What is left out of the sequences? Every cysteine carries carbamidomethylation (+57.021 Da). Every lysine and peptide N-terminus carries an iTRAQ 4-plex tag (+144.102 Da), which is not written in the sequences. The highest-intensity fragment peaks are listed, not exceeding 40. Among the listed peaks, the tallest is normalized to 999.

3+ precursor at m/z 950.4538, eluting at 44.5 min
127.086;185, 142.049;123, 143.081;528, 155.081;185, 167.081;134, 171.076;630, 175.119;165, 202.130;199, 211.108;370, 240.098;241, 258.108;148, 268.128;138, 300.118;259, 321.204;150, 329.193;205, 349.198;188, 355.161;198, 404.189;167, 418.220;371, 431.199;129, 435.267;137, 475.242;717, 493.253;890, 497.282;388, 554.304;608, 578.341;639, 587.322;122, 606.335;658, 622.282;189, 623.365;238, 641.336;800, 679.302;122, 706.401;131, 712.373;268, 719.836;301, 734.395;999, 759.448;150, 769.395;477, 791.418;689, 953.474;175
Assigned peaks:
  127.086 int. GP-CO
  143.081 int. P(ox)G-CO
  155.081 int. GP
  171.076 int. P(ox)G
  175.119 y1
  202.130 b1
  211.108 int. PP(ox)
  240.098 int. EQ-H2O
  258.108 int. EQ
  268.128 int. GPP(ox)
  300.118 int. P(ox)GE
  321.204 a2
  329.193 y3
  349.198 b2
  355.161 int. PP(ox)GS
  418.220 b3-H2O
  475.242 b4-H2O
  493.253 b4
  497.282 y5
  554.304 y6
  578.341 a5
  606.335 b5
  641.336 y7
  706.401 a6
  712.373 y8
  734.395 b6
  769.395 y9
  791.418 b7
  953.474 y11
ID: GFSGLQGPP(ox)GPP(ox)GSP(ox)GEQGPSGASGPAGPR
Match probability: 25%
Other contenders: none in contention
Neutral mass: 2848.340 Da

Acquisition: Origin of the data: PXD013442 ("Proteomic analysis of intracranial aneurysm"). Species: Homo sapiens. Sample details: material: brain vessel tissue; groups in itraq mix: control and three intracranial aneurysm subgroups (pooled). The peptides come from proteins digested with trypsin. Run on LTQ Orbitrap, fragmented with HCD.